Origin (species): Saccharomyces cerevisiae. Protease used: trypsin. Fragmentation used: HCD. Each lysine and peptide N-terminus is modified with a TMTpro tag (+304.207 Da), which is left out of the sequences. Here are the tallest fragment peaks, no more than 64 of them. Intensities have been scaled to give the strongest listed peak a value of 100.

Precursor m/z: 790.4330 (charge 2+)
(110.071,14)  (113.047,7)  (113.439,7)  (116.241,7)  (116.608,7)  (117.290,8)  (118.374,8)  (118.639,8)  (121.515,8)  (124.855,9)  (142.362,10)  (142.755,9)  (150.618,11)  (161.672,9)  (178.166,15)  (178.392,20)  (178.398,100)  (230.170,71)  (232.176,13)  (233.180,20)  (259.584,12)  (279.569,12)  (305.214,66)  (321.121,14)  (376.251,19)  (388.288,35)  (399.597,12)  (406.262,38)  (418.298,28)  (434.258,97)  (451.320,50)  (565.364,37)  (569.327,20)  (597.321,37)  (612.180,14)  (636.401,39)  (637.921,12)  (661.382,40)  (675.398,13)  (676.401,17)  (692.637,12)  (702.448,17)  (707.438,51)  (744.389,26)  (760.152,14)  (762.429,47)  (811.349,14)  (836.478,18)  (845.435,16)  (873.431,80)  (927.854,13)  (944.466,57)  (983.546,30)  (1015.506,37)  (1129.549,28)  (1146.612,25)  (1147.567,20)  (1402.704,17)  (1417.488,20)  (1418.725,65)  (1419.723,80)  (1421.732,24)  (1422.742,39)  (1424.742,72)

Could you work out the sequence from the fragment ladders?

The precursor ion (m/z 790.4330, charge 2+) has a neutral mass of 1578.851 Da.

y series (read from the C-terminus; start 19.018, water plus a proton):
y1 451.320: +432.302 = K(+304.21)
y2 565.364: +114.044 = N
y3 636.401: +71.037 = A
y4 707.438: +71.037 = A
y5 836.478: +129.040 = E
y6 983.546: +147.068 = F
y7 1146.612: +163.066 = Y
Intact peptide (MH+) less the final y ion: 433.25 = E with the terminal +304.21

b series, N-terminal end first, starting from the mass of a proton (1.007):
b1 434.258: +433.251 = E with the terminal +304.21
b2 597.321: +163.063 = Y
b3 744.389: +147.068 = F
b4 873.431: +129.042 = E
b5 944.466: +71.035 = A
b6 1015.506: +71.040 = A
b7 1129.549: +114.043 = N
End of the b ladder to MH+ - H2O: 432.30 = K(+304.21)

We match the spectrum to EYFEAANK, calculated mass 1578.854 Da.

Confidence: 99%
Peaks accounted for: 451.320: y1 | 565.364: y2 | 636.401: y3 | 707.438: y4 | 836.478: y5 | 983.546: y6 | 1146.612: y7 | 434.258: b1 | 597.321: b2 | 744.389: b3 | 873.431: b4 | 944.466: b5 | 1015.506: b6 | 1129.549: b7 | 406.262: a1 | 569.327: a2 | 845.435: a4 | 305.214: whole tag